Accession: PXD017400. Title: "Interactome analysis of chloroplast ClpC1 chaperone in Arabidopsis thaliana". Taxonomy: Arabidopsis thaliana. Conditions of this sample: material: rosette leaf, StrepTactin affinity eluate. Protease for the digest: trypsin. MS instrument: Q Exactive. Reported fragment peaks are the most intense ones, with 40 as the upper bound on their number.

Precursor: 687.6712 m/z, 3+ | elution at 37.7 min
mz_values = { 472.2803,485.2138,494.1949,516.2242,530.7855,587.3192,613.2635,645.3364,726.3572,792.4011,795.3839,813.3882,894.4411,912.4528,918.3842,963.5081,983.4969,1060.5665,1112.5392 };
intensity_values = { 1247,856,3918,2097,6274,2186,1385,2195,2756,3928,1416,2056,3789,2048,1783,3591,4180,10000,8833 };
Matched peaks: b(4) (485.2138), b(5) (613.2635), b(6) (726.3572), b(7)-H2O (795.3839), b(7) (813.3882), b(8)-H2O (894.4411), b(8) (912.4528), b(9) (983.4969), b(10) (1112.5392)
Proposed sequence: AFHEQLSVAEITNSAFEPA (fairly confident)
Modified residues: none
Precursor mass error: +3.2 ppm
Intensity explained: 42%
Backbone bonds with an ion: 7 of 18
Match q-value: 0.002
Measured neutral mass: 2059.992 Da
Order taken from the database: A1-E4, I11-A19